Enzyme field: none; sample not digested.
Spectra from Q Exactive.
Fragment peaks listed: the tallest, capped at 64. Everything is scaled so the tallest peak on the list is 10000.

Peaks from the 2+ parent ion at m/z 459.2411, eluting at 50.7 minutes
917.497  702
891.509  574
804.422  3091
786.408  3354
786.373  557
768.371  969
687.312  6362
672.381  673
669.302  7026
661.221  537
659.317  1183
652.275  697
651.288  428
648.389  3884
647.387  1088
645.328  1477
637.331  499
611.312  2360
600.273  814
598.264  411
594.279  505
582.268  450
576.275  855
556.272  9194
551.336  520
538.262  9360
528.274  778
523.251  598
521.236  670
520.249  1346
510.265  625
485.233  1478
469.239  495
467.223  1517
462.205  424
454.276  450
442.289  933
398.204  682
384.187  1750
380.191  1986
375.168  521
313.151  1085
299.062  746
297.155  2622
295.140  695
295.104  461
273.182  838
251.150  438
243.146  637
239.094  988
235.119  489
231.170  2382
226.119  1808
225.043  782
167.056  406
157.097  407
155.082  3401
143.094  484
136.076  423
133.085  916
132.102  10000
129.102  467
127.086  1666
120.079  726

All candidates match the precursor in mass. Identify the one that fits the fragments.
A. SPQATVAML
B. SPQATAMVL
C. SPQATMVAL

B fits best. Matched b and y ions: 5 for A, 8 for B and 5 for C.

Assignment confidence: 0.99
Peak annotations: 132.102 = y1, 157.097 = a2, 226.119 = int PQ, 231.170 = y2, 295.140 = b3-H2O, 297.155 = int PQA, 313.151 = b3, 375.168 = int ATAM, 384.187 = b4, 398.204 = int PQAT, 467.223 = b5-H2O, 469.239 = int PQATA, 485.233 = b5, 528.274 = a6, 538.262 = b6-H2O, 556.272 = b6, 659.317 = a7, 669.302 = b7-H2O, 687.312 = b7, 768.371 = b8-H2O, 786.373 = b8